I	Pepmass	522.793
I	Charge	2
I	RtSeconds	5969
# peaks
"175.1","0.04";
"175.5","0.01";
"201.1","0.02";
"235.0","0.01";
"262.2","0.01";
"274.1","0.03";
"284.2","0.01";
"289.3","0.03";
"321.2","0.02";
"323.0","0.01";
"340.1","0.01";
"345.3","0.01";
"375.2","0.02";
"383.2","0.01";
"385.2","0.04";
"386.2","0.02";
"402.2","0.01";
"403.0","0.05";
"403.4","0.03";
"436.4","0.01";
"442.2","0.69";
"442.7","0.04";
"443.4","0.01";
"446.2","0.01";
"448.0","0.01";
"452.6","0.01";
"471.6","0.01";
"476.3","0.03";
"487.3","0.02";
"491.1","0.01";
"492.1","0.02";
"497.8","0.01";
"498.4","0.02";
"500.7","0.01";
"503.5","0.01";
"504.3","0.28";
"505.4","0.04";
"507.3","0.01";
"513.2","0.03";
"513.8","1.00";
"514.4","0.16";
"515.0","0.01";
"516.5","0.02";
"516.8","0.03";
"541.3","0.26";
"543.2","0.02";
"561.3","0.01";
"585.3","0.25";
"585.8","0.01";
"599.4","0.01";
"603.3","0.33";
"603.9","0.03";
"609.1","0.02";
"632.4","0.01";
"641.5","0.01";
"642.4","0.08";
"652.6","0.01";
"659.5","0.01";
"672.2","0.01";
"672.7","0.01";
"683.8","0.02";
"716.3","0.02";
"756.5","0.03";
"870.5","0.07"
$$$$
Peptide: (+27.99)-IFNTVPAVR
Posterior probability: 90%
Lower-ranked matches: none
Mods: formylation on the N-terminus | Intensity explained: 78% | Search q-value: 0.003 | Source protein: Sugar phosphate transporter domain-containing protein (AB1Y20_012577, A0AB34II93) | Protein positions: 282-290 | Protein's organism: Prymnesium parvum
Marked peaks: 175.1 [y1 +R], 274.1 [y2 +V], 442.2 [y4 +PA], 541.3 [y5 +V], 642.4 [y6 +T], 756.5 [y7 +N], 289.3 [b2 +(+27.99)-IF], 403.4 [b3 +N], 504.3 [b4 +T], 603.3 [b5 +V], 870.5 [b8 +PAV], 385.2 [b3-H2O], 585.3 [b5-H2O], 476.3 [a4], 513.8 [p-H2O²⁺], 505.4 [b4 M+1]

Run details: Organism(s): Prymnesium parvum. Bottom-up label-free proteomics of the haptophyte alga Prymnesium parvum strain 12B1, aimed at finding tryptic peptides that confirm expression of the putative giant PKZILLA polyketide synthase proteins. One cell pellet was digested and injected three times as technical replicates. Experimental condition: strain: 12B1; material: lyophilized cell pellet; extract: tryptic peptides (urea/SDS lysate). The digest was prepared with trypsin. Recorded with CID fragmentation (instrument: Orbitrap Fusion). Fragment tolerance: 0.5 m/z.